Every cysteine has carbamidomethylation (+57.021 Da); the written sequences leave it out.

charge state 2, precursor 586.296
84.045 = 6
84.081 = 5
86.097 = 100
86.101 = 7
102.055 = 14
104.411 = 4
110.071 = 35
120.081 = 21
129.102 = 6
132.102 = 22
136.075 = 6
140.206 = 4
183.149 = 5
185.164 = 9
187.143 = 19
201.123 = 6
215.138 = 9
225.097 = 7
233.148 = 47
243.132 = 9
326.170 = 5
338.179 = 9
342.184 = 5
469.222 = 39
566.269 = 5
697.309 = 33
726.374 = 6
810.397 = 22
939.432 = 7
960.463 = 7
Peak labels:
- 132.102: y1
- 233.148: y2
- 225.097: b2
- 338.179: b3
- 469.222: b4
- 566.269: b5
- 697.309: b6
- 810.397: b7
- 939.432: b8
- 215.138: y2-H2O
- 201.123: SL internal
- 243.132: LE internal
- 342.184: LMP internal
- 84.045: imm. E-H2O
- 86.097: imm. L/I
- 102.055: imm. E
- 110.071: imm. H
Top candidate: HSLMPMLETL
Match probability: 0.99
Matched intensity: 78%
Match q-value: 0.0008
Neutral mass: 1170.577 Da
Peptide ends: one end was not made by the enzyme
Order not shown by the fragments: H1-S2

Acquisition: The proteins were cleaved with trypsin. The experiment used Q Exactive Plus as its mass spectrometer.